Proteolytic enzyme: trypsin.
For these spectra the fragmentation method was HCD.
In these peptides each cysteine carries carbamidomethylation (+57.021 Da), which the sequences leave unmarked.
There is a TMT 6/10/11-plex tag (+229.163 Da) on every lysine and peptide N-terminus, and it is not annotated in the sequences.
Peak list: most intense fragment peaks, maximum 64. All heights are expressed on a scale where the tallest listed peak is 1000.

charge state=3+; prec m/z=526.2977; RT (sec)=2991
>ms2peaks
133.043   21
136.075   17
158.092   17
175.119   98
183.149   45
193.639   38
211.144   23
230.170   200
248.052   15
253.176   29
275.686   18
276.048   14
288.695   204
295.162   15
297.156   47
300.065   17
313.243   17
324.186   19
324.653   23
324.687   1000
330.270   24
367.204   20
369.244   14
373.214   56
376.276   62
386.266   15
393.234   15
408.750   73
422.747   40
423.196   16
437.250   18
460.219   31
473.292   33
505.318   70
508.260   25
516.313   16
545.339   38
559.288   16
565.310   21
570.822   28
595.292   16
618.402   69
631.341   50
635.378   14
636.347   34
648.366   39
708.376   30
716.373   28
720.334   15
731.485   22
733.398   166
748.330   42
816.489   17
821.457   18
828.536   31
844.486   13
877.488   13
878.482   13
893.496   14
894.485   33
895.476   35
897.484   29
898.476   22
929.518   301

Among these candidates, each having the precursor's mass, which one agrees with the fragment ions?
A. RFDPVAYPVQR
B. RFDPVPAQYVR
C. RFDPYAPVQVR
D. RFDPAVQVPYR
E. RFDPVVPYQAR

B (RFDPVPAQYVR).

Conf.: 0.99
Annotated peaks:
175.12 → y1
437.25 → y3
565.31 → y4
636.35 → y5
733.40 → y6
367.20 → y6^2
929.52 → y8
193.64 → b1^2
648.37 → b3
324.69 → b3^2
373.21 → b4^2
844.49 → b5
422.75 → b5^2
570.82 → b8^2
158.09 → y1-NH3
716.37 → y6-NH3
516.31 → b2-NH3
631.34 → b3-NH3
816.49 → a5
297.16 → internal PAQ
460.22 → internal PAQY
559.29 → internal PAQYV
136.08 → Y immonium
230.17 → tag ion